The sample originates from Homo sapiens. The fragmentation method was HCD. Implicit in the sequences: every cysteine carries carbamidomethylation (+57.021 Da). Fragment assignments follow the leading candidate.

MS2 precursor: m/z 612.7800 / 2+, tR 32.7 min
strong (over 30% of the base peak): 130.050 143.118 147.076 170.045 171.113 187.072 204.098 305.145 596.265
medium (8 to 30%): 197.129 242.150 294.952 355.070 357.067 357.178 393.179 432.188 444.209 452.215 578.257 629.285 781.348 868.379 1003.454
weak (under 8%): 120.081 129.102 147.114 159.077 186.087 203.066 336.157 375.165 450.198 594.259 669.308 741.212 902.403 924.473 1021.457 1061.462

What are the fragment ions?
147.076 y1 +Q; 204.098 y2 +G; 305.145 y3 +T; 452.215 y4 +F; 596.265 y6 +GS; 781.348 y8 +GQ; 868.379 y9 +S; 171.113 b2 +GL; 242.150 b3 +A; 357.178 b4 +D; 444.209 b5 +S; 629.285 b7 +GQ; 1021.457 b11; 130.050 y1-NH3; 186.087 y2-H2O; 187.072 y2-NH3; 578.257 y6-H2O; 902.403 b10-H2O; 1003.454 b11-H2O; 1061.462 b12-NH3; 143.118 a2; 159.077 TG internal; 203.066 DS internal; 336.157 SFT internal; 393.179 GSFT internal; 120.081 imm(F)

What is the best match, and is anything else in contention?
GLADSGQGSFTGQ (near certain, 99%)

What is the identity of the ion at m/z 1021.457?
At m/z 1021.457: b11, corresponding to the first 11 residues (GLADSGQGSFT), charge 1+.

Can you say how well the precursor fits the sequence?
The error is +2.9 ppm, given a calculated m/z of 612.7782.

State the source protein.
Cyclic nucleotide-gated channel alpha-3 (CNGA3, Q16281), residues 56 to 68.

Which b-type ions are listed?
b2, b3, b4, b5, b7 and b11.